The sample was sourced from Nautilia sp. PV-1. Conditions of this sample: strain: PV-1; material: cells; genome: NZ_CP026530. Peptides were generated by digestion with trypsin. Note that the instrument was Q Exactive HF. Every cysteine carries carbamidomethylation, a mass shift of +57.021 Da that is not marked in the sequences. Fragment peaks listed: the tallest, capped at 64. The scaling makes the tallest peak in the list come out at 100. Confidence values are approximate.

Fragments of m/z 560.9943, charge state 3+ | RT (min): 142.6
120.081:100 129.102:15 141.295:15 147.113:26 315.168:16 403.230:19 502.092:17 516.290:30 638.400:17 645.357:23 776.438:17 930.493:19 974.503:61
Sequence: KLLPWIDGLIEANAK (0.90)
PTMs: none
Molecular formula: C79H129N19O21
Calculated monoisotopic mass: 1679.9610 Da
Precursor mass error: +0.0 ppm
Bonds covered: 5 of 14
From protein: Fructose-bisphosphate aldolase (fbaA, B9L8T6)
Order not shown by the fragments: K1-W5, D7-L9, I10-E11, A12-A14
Fragment annotation:
129.10  y1-18
147.11  y1
315.17  y3-17
403.23  y4
638.40  b5
645.36  y6
930.49  y9